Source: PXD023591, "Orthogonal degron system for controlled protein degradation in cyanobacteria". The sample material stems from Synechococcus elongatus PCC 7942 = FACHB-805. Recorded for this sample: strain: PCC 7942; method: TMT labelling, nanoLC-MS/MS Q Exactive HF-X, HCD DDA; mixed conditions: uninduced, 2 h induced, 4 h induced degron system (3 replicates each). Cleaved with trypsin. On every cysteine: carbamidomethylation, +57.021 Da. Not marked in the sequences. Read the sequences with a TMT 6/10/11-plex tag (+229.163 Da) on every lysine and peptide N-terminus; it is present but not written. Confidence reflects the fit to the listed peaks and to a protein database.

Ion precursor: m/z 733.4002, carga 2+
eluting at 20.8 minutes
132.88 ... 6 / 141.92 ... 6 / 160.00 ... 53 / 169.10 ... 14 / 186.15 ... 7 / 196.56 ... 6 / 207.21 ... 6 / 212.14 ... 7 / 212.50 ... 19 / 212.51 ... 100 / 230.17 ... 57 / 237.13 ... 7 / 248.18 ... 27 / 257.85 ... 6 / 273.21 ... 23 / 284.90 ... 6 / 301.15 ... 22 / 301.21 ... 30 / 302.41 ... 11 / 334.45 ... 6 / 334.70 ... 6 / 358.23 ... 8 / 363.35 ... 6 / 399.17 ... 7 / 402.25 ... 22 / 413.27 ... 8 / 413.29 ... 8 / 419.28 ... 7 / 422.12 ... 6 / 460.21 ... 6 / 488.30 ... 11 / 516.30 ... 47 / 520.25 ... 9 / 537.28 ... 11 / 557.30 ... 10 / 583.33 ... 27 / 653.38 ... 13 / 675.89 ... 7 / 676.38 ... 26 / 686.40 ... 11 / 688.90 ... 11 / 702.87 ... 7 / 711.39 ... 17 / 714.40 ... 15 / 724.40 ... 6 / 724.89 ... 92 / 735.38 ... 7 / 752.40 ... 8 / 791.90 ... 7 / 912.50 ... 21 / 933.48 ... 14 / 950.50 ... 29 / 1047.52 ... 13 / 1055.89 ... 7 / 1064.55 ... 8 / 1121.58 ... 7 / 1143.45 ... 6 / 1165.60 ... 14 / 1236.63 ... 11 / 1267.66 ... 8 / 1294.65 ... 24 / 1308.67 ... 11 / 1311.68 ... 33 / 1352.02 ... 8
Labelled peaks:
m/z 301.15: y3 +PAN
m/z 752.40: y7
m/z 950.50: y9 +PT
m/z 1064.55: y10 +N
m/z 1165.60: y11 +T
m/z 301.21: b1 +A
m/z 402.25: b2 +T
m/z 516.30: b3 +N
m/z 714.40: b5 +PT
m/z 912.50: b7 +PT
m/z 583.33: b9^2 +PR
m/z 537.28: y5-NH3
m/z 735.38: y7-NH3
m/z 933.48: y9-NH3
m/z 1047.52: y10-NH3
m/z 273.21: a1
m/z 488.30: a3
m/z 686.40: a5
m/z 724.40: prec-H2O^2
m/z 724.89: prec-NH3^2
m/z 230.17: cleaved tag
Putative peptide: ATNPTPTPRPAN (prob. 99%)
Molecular formula: C60[13C]4H105N18[15N]O20 | Calculated mass: 1464.7888 Da | Error: -2.0 ppm | Bond coverage: 6 of 11 | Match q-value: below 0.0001 | Measured neutral mass: 1464.786 Da